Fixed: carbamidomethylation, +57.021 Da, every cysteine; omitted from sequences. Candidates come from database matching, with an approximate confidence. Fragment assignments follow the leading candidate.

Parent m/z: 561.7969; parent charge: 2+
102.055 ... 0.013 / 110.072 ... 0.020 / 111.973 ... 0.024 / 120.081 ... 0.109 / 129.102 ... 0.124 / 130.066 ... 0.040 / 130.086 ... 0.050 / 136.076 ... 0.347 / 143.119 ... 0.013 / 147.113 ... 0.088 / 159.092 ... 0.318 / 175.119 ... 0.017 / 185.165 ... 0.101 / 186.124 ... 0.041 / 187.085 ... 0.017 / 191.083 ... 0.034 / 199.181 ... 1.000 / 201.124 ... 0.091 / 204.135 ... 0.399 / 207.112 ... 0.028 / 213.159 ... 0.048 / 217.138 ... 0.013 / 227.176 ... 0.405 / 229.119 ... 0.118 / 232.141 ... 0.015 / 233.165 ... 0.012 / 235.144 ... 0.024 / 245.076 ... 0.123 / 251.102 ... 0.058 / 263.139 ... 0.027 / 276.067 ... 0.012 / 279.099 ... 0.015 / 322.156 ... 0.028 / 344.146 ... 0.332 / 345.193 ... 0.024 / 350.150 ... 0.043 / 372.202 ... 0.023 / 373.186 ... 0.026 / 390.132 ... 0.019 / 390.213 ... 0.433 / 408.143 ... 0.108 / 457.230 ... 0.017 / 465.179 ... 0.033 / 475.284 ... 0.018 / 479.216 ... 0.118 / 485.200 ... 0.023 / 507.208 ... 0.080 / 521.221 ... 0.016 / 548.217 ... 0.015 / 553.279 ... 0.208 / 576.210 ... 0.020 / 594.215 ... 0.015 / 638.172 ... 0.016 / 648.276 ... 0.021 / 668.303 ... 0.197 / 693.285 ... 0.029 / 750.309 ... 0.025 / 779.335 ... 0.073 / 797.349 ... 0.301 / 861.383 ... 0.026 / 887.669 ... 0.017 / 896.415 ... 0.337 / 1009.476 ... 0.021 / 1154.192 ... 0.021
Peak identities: y1 +K = 147.113 | y2 +G = 204.135 | y3 +W = 390.213 | y4 +Y = 553.279 | y5 +D = 668.303 | y6 +E = 797.349 | y7 +V = 896.415 | b2 +LL = 227.176 | y1-H2O = 129.102 | y1-NH3 = 130.086 | y2-H2O = 186.124 | y3-H2O = 372.202 | y3-NH3 = 373.186 | y6-H2O = 779.335 | a2 = 199.181 | int(LV-CO) = 185.165 | int(VE-CO) = 201.124 | int(LV) = 213.159 | int(VE) = 229.119 | int(ED) = 245.076 | int(DY-CO) = 251.102 | int(DY) = 279.099 | int(YW-CO) = 322.156 | int(VED) = 344.146 | int(YW) = 350.150 | int(EDY-H2O) = 390.132 | int(EDY) = 408.143 | int(LVED) = 457.230 | int(DYW) = 465.179 | int(VEDY) = 507.208 | immonium E = 102.055 | immonium Y = 136.076 | immonium W = 159.092
Peptide call: LLVEDYWGK - very high, 99%
Elemental formula: C54H79N11O15
Calculated monoisotopic mass: 1121.5757 Da
Backbone bonds with an ion: 7 of 8
Observed mass: 1121.579 Da

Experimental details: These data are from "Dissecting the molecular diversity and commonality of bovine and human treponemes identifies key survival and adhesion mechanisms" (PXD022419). Experimental condition: organism: Treponema pedis; material: cell pellet. The peptides result from digestion with trypsin. Acquisition was done on Q Exactive.